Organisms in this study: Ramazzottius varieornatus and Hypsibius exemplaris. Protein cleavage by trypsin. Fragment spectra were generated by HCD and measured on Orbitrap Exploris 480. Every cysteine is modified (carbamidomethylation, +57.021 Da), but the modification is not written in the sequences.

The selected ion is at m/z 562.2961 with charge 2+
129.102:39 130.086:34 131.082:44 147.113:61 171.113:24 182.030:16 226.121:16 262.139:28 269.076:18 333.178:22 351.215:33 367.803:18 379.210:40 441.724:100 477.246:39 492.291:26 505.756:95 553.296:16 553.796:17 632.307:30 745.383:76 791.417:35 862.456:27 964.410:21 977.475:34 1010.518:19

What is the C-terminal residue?
K = lysine.

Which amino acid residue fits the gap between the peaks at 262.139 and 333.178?
Measured gap 71.039 versus residue mass 71.037: a match to alanine (A).

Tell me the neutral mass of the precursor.
Neutral mass = 2 × (m/z − 1.00728) = 1122.578 Da.

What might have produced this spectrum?
IGAHLNNAADK
Match confidence: 99%

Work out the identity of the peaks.
441.724 [y8++], 505.756 [y10++], 745.383 [y7], 147.113 [y1], 379.210 [b4], 129.102 [y1-H2O], 477.246 [y9++], 791.417 [b8], 977.475 [b10], 130.086 [y1-NH3], 351.215 [a4], 632.307 [y6], 262.139 [y2], 862.456 [b9], 492.291 [b5], 171.113 [b2], 333.178 [y3], 1010.518 [y10], 553.796 [p-H2O++ 13C], 553.296 [p-H2O++]